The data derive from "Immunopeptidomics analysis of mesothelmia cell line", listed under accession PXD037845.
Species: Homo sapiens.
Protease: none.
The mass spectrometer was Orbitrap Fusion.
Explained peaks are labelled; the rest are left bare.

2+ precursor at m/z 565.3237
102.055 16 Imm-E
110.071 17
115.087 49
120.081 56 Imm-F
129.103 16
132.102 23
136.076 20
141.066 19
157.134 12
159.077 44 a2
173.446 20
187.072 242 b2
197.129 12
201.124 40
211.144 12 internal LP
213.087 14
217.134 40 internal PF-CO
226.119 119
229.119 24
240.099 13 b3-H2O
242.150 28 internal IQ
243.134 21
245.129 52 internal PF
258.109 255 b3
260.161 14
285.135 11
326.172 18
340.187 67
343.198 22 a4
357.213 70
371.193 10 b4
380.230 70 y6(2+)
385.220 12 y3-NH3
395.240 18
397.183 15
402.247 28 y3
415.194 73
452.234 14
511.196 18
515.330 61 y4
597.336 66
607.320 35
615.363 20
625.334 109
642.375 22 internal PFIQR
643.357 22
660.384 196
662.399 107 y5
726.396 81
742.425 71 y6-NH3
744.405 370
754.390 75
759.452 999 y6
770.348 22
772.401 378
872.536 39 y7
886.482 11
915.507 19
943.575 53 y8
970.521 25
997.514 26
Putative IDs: {"GEALPFIQRV": "99%"}
Precursor mass error: +3.3 ppm
Cleavages seen: 6 of 9
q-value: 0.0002
Protein match: Ceramide-1-phosphate transfer protein (CPTP, Q5TA50)
Position in protein: 188-197
Taxon: Homo sapiens